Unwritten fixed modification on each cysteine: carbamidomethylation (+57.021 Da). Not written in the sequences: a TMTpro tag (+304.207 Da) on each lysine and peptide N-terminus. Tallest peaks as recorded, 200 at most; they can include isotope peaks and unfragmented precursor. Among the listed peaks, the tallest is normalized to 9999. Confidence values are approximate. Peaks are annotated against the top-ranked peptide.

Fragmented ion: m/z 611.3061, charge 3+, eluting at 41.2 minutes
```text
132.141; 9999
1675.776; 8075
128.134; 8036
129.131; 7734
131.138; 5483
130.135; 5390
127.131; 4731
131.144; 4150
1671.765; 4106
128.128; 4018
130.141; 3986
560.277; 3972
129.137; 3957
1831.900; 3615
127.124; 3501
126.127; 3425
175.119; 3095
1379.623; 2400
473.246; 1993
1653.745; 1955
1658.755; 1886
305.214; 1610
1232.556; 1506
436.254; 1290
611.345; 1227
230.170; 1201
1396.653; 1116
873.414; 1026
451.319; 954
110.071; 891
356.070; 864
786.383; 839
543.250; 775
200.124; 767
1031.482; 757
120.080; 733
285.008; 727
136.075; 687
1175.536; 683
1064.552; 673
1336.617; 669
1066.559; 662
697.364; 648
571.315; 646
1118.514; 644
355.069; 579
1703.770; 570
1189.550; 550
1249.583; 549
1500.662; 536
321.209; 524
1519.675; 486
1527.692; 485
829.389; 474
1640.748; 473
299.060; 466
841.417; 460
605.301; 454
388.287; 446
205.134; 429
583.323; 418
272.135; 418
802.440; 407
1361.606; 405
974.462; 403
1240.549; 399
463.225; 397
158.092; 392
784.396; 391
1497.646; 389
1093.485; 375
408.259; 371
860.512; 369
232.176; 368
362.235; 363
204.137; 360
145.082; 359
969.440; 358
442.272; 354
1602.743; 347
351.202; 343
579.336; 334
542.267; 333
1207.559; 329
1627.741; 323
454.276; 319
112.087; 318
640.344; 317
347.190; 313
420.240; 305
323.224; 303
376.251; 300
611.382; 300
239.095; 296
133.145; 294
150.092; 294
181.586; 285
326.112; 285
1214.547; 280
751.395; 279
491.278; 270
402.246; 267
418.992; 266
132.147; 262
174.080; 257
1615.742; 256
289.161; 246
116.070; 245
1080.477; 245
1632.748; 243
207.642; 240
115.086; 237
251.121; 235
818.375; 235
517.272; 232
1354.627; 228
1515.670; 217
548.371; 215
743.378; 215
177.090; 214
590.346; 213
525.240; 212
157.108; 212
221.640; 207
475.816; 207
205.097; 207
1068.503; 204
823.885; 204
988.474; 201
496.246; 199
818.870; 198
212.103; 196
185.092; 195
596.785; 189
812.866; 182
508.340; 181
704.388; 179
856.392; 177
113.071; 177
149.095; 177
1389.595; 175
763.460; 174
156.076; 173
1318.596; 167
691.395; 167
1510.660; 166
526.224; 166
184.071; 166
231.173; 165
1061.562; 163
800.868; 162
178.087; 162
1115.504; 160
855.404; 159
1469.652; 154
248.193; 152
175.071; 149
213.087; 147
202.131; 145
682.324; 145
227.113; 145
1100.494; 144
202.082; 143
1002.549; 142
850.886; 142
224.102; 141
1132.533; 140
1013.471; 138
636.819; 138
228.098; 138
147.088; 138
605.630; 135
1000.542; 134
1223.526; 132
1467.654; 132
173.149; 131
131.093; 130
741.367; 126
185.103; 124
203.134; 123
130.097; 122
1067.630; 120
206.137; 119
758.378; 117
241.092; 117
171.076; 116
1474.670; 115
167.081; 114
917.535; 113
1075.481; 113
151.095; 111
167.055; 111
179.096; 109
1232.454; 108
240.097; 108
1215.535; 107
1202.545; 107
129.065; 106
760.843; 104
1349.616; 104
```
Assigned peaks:
m/z 175.119: y1
m/z 289.161: y2
m/z 145.082: y2²⁺
m/z 463.225: y4
m/z 560.277: y5
m/z 496.246: y9²⁺
m/z 596.785: y12²⁺
m/z 1249.583: y13
m/z 1396.653: y14
m/z 436.254: b1
m/z 583.323: b2
m/z 640.344: b3
m/z 697.364: b4
m/z 784.396: b5
m/z 841.417: b6
m/z 636.819: b10²⁺
m/z 157.108: y1-H2O
m/z 158.092: y1-NH3
m/z 272.135: y2-NH3
m/z 542.267: y5-H2O
m/z 543.250: y5-NH3
m/z 786.383: y7-NH3
m/z 873.414: y8-NH3
m/z 974.462: y9-NH3
m/z 1031.482: y10-NH3
m/z 1118.514: y11-NH3
m/z 1175.536: y12-NH3
m/z 1232.556: y13-NH3
m/z 1379.623: y14-NH3
m/z 1640.748: b14-NH3
m/z 408.259: a1
m/z 605.301: p-H2O³⁺
m/z 1831.900: p
m/z 184.071: internal GGS-H2O
m/z 202.082: internal GGS
m/z 112.087: immonium R-NH3
m/z 120.080: immonium F
m/z 305.214: intact tag
m/z 126.127: reporter ion
m/z 127.124: reporter ion
m/z 127.131: reporter ion
m/z 128.128: reporter ion
m/z 128.134: reporter ion
m/z 129.131: reporter ion
m/z 129.137: reporter ion
m/z 130.135: reporter ion
m/z 130.141: reporter ion
m/z 131.138: reporter ion
m/z 131.144: reporter ion
m/z 132.141: reporter ion
m/z 132.147: reporter ion
m/z 133.145: reporter ion
m/z 605.630: p-H2O³⁺ iso1
Peptide: MFGGSGTSSRPSSNR [very high]
Molecular formula: C68[13C]7H123N23[15N]2O26S | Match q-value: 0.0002 | Source protein: Vimentin (Vim, P20152) | Position in protein: 14-28 | Species: Mus musculus

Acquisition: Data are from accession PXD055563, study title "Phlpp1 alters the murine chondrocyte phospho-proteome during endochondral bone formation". The sample originates from Mus musculus. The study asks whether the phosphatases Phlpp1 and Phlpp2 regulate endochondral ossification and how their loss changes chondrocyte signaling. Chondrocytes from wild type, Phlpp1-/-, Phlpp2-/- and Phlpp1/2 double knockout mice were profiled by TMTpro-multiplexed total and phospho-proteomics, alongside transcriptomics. The digestion used trypsin. MS instrument: Orbitrap Fusion Lumos.